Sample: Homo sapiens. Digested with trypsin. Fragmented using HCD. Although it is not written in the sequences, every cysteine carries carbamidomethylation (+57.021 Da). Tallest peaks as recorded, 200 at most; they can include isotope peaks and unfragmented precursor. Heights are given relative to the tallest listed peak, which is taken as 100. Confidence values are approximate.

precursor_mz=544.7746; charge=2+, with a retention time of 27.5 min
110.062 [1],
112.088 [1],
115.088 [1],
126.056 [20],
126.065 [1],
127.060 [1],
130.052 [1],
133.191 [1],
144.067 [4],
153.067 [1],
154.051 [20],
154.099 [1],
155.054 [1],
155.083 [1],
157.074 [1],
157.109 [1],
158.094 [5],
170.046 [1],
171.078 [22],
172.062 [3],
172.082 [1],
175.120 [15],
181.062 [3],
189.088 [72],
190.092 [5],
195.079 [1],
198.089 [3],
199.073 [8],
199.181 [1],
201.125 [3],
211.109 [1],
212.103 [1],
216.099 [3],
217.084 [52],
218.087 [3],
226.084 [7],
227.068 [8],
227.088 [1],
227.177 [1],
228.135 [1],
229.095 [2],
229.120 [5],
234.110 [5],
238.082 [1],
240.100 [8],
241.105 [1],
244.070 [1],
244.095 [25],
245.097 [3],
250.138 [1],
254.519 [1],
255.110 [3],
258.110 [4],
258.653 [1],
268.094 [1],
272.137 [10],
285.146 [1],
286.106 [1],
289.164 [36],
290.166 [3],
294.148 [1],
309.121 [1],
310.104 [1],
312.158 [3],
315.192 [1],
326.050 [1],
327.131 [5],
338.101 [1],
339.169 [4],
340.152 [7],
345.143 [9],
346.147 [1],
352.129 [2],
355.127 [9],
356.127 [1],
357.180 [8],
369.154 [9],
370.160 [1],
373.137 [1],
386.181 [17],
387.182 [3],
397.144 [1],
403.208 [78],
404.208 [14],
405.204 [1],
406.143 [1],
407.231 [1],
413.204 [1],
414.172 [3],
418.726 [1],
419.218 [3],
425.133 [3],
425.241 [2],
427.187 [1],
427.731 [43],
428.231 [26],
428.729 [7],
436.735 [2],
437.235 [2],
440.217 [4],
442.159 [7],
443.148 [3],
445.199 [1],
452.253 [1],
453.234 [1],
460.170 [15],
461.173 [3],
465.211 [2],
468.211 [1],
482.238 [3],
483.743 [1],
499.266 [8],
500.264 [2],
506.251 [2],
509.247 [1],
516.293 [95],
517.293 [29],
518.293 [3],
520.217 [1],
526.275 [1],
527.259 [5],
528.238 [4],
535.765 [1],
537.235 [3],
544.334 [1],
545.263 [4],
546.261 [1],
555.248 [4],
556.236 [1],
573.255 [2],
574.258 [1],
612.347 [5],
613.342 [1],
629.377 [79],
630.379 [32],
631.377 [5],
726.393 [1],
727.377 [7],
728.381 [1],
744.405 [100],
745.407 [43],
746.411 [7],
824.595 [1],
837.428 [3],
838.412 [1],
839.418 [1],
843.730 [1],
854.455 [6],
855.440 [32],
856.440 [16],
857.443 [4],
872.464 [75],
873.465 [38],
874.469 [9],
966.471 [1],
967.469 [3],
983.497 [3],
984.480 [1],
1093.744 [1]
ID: SEQDLLNNR
Confidence: firm, 99%
Molecular formula: C43H73N15O18; Theoretical neutral mass: 1087.5258 Da; Share of listed intensity explained: 84%; Source protein: Ankyrin repeat domain-containing protein 55 (ANKRD55, Q3KP44); Residues: 475-483; Order taken from the database: S1-E2
Interpreted peaks: 744.405 [y6], 516.293 [y4], 629.377 [y5], 403.208 [y3], 872.464 [y7], 189.088 [a2], 217.084 [b2], 745.407 [y6 M+1], 427.731 [y7-H2O 2+], 873.465 [y7 M+1], 289.164 [y2], 630.379 [y5 M+1], 855.440 [y7-NH3], 517.293 [y4 M+1], 428.231 [y7-H2O 2+ M+1], 244.095 [int(QD)], 386.181 [y3-NH3], 856.440 [y7-NH3 M+1], 175.120 [y1], 460.170 [b4], 404.208 [y3 M+1], 272.137 [y2-NH3], 874.469 [y7 M+2], 355.127 [int(EQD-H2O)], 345.143 [b3], 199.073 [b2-H2O], 499.266 [y4-NH3], 240.100 [int(EQ-H2O)], 357.180 [int(QDL)], 746.411 [y6 M+2], 442.159 [b4-H2O], 727.377 [y6-NH3], 428.729 [y7-H2O 2+ M+2], 854.455 [y7-H2O], 327.131 [b3-H2O], 229.120 [int(DL)], 158.094 [y1-NH3], 190.092 [a2 M+1], 631.377 [y5 M+2], 612.347 [y5-NH3], 555.248 [b5-H2O], 258.110 [int(EQ)], 545.263 [a5], 857.443 [y7-NH3 M+2], 218.087 [b2 M+1], 983.497 [y8-H2O], 245.097 [int(QD) M+1], 443.148 [b4-NH3], 201.125 [int(DL-CO)], 387.182 [y3-NH3 M+1], 518.293 [y4 M+2], 461.173 [b4 M+1], 290.166 [y2 M+1], 216.099 [int(QD-CO)], 229.095 [int(NN)], 573.255 [b5], 436.735 [y7 2+], 112.088 [Imm-R-NH3], 728.381 [y6-NH3 M+1], 546.261 [a5 M+1], 984.480 [y8-NH3], 228.135 [int(LN)], 199.181 [int(LL-CO)], 241.105 [int(EQ-H2O) M+1], 373.137 [int(EQD)], 315.192 [y5 2+], 726.393 [y6-H2O], 535.765 [prec-H2O 2+], 574.258 [b5 M+1], 258.653 [y4 2+], 346.147 [b3 M+1], 227.177 [int(LL)], 356.127 [int(EQD-H2O) M+1], 250.138 [y4-NH3 2+], 157.109 [y1-H2O]